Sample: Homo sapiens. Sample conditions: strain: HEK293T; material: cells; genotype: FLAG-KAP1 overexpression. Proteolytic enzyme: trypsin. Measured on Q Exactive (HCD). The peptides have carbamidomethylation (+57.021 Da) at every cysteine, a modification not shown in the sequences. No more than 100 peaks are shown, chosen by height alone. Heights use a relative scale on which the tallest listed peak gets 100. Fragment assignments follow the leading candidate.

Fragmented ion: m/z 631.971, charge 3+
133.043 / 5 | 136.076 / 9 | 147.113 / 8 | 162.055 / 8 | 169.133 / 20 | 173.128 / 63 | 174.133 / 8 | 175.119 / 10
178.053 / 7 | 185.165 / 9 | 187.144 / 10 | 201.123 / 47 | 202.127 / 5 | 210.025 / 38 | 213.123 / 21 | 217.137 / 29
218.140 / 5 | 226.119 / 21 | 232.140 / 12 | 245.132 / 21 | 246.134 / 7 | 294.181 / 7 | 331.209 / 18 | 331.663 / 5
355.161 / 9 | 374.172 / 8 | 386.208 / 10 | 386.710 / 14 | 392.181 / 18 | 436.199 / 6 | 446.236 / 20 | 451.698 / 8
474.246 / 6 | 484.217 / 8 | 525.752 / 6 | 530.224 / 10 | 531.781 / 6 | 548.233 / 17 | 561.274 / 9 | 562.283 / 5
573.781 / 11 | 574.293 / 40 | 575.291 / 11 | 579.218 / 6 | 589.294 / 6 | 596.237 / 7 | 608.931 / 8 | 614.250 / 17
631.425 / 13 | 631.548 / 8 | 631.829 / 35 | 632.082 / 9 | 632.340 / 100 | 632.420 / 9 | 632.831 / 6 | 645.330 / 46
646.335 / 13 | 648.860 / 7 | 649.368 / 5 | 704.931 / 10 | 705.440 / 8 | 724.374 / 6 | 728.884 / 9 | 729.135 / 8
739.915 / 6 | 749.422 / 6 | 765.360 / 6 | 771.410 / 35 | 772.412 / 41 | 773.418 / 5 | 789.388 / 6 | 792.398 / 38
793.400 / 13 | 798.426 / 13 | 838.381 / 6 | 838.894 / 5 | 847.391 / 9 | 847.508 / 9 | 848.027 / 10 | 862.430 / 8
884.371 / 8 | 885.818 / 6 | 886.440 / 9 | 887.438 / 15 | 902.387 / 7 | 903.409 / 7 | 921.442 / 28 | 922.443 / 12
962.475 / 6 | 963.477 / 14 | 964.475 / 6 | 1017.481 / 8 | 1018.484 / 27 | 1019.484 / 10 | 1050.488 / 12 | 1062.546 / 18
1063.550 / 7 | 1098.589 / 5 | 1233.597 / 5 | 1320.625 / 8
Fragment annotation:
imm(Y) 136.08
a2 173.13
a2 iso1 174.13
y1 175.12
b2 201.12
b2 iso1 202.13
y2 232.14
y3 331.21
internal PQE 355.16
internal P[Oxidation]PY 374.17
y4 446.24
internal P[Oxidation]PYSS 548.23
y10 2+ 573.78
b5 574.29
b5 iso1 575.29
y6 645.33
y6 iso1 646.34
y7 792.40
y7 iso1 793.40
y15-H2O 2+ 838.38
y15-NH3 2+ 838.89
y15 2+ 847.39
y8 921.44
y8 iso1 922.44
y11 1233.60
b12 1320.63
Candidate peptides:
1. LSP[Oxidation]PYSSPQEFAQDVGR | 40%
2. LSPP[Oxidation]YSSPQEFAQDVGR | 35%
3. other | 25%
Neutral mass: 1892.891 Da